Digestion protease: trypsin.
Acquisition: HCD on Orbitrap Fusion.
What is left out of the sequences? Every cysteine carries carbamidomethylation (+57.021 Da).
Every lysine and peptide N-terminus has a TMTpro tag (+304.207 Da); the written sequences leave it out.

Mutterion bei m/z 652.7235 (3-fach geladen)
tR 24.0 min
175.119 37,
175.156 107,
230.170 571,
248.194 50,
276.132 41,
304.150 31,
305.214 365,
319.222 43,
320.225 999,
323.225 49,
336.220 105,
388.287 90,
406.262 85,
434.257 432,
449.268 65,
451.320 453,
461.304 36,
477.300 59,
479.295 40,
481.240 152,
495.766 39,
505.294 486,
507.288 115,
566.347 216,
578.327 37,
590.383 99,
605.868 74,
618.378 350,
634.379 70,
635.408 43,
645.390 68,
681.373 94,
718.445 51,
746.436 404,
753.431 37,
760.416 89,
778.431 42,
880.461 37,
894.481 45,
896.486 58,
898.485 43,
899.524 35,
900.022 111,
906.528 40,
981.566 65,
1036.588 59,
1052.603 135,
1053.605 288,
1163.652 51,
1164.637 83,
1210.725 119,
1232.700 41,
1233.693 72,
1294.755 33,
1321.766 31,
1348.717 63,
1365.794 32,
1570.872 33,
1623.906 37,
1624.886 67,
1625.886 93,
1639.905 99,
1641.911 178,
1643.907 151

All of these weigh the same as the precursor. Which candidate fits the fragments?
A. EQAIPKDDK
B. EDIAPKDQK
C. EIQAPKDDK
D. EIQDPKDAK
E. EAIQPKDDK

E
b and y ion matches: 8 for A, 3 for B, 8 for C, 3 for D and 10 for E.

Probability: 0.99
Marked peaks: {"305.214": "cleaved tag", "406.262": "a1", "434.257": "b1", "451.320": "y1", "477.300": "a2", "505.294": "b2", "566.347": "y2", "590.383": "a3", "605.868": "y5++", "618.378": "b3", "645.390": "int. PKD", "681.373": "y3", "718.445": "a4", "746.436": "b4", "753.431": "b8++", "760.416": "int. PKDD", "1210.725": "y5", "1321.766": "y6-NH3"}